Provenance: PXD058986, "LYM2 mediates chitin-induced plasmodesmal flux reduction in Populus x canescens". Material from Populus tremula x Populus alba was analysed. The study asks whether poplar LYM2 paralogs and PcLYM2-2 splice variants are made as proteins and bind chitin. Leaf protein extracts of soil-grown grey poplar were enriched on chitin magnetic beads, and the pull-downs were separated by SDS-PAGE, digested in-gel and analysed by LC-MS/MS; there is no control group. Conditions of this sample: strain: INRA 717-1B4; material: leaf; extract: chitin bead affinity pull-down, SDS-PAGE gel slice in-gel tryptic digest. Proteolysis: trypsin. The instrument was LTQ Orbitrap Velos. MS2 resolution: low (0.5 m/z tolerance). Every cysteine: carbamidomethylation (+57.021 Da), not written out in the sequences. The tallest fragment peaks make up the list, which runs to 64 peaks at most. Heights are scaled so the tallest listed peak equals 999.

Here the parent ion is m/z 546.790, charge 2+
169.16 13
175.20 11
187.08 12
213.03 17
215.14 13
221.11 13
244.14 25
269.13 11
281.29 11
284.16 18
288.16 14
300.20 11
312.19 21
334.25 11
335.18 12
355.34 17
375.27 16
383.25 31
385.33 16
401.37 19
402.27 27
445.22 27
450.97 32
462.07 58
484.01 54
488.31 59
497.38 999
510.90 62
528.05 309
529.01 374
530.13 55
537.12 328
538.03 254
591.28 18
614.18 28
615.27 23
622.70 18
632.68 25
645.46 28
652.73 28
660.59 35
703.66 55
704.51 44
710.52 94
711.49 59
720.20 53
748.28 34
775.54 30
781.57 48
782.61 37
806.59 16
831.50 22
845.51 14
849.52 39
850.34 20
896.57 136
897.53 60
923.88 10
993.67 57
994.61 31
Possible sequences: {"VPDAFTFAPK": "99%"}
Molecular formula: C53H77N11O14
Calculated monoisotopic mass: 1091.5651 Da
Intensity explained: 39%
Backbone bonds with an ion: 5 of 9
Measured neutral mass: 1091.565 Da
Residues the ladder does not order: F5-A8, P9-K10
Explained peaks: 244.14 -> y2 | 710.52 -> y6 | 781.57 -> y7 | 896.57 -> y8 | 993.67 -> y9 | 497.38 -> y9++ | 312.19 -> b3 | 383.25 -> b4 | 849.52 -> b8 | 831.50 -> b8-H2O | 850.34 -> b8 M+1 | 897.53 -> y8 M+1 | 994.61 -> y9 M+1